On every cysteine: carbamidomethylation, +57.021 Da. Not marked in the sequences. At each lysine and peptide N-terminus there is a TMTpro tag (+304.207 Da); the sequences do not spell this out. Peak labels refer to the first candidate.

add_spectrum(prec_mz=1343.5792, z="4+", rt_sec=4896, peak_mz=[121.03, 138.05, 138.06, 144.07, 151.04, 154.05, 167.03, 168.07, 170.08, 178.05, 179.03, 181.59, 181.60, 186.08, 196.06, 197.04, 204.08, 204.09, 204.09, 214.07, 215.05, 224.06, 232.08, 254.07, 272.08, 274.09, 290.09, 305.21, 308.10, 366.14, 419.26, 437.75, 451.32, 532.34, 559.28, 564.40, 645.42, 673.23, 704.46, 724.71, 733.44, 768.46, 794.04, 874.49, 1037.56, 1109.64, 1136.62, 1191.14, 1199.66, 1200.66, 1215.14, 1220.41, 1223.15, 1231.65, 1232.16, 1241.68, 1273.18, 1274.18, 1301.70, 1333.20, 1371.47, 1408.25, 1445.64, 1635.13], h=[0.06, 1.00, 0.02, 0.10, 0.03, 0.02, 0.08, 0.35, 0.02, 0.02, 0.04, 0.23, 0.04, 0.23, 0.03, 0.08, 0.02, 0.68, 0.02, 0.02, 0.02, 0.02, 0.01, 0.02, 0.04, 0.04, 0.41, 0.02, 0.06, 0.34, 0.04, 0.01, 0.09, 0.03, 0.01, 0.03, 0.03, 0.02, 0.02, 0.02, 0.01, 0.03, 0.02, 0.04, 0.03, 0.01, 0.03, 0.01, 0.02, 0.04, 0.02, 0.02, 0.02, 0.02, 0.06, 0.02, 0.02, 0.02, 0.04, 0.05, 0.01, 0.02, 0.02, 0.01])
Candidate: unassigned
Neutral mass: 5370.288 Da

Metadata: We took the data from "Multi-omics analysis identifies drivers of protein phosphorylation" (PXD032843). Sample source (organism): Mus musculus. The study asks which genetic factors drive protein phosphorylation across genetically diverse mice. Heart, kidney and liver from one male and one female mouse of each of 58 Collaborative Cross strains were profiled for proteins, phosphopeptides and transcripts. Phosphorylation QTL were mapped and mediation analysis identified kinases and other regulators. Each run is a TMT multiplex of many mice. Sample conditions: strain: Collaborative Cross strains (mixed in multiplex); material: heart; treatment: fasted 6 hours; extract: Fe-NTA phosphopeptide enrichment; multiplexed samples: male and female mice of 58 Collaborative Cross strains plus pooled reference. Digestion: trypsin. Fragment ions were generated by HCD.